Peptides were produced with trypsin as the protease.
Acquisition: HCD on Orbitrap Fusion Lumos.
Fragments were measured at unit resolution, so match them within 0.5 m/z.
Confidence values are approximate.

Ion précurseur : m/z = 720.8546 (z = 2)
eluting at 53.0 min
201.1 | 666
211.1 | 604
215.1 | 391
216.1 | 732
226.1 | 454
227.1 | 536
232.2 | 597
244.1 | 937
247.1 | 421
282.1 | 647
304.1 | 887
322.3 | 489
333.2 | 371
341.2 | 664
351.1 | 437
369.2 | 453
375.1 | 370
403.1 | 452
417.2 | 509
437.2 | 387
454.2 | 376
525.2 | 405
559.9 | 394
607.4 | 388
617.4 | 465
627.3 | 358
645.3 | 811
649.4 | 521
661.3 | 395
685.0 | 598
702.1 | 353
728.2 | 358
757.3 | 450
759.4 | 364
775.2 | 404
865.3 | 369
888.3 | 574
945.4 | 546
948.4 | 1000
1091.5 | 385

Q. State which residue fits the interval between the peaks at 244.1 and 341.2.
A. The gap amounts to 97.1; the matching residue is proline (P) at residue mass 97.1.

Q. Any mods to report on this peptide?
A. No, none.

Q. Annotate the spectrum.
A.
m/z 216.1: a2
m/z 226.1: b2-H2O
m/z 232.2: y2
m/z 244.1: b2
m/z 333.2: y3
m/z 341.2: b3
m/z 437.2: b4-NH3
m/z 454.2: b4
m/z 525.2: b5
m/z 775.2: b7
m/z 888.3: b8
m/z 945.4: b9

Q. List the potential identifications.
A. NEPLASYLGYTVN
Conf.: 99%

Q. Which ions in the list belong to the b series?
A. b2, b3, b4, b5, b7, b8 and b9.